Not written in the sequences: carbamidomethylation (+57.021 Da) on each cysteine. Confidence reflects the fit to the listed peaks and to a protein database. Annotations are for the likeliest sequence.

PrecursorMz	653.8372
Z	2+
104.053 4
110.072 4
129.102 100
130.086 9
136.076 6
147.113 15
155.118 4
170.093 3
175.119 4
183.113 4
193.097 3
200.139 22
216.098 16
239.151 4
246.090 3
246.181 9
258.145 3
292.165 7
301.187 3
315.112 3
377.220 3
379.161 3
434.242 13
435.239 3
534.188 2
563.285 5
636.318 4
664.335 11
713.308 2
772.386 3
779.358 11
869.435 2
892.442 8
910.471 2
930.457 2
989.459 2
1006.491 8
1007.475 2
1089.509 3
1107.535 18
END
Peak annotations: y1 at 147.113, y2 at 246.181, y3 at 377.220, y4 at 434.242, y5 at 563.285, y6 at 664.335, y7 at 779.358, y8 at 892.442, y9 at 1006.491, y10 at 1107.535, b2 at 200.139, b3 at 301.187, b9 at 930.457, y1-H2O at 129.102, y1-NH3 at 130.086, y9-NH3 at 989.459, b2-NH3 at 183.113, int. TN at 216.098, M immonium at 104.053
Best match: AKTNLDTEGMVK
ID confidence: 99%
Runners-up: none
Mods: none; Chemical formula: C54H95N15O20S; Intensity explained: 79%; Cleavages seen: 10 of 11; Precursor neutral mass: 1305.660 Da

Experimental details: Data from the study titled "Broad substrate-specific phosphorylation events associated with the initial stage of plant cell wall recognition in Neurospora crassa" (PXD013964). The biological material was derived from Neurospora crassa. The sample: strain: FGSC 2489; genotype: wild type; medium: Vogel's salts, pre-grown on 2% sucrose; treatment: glucomannodextrins; dose: 2 mM; time: 2 minute. Enzymatic digestion was performed using trypsin. Note that the instrument was Q Exactive.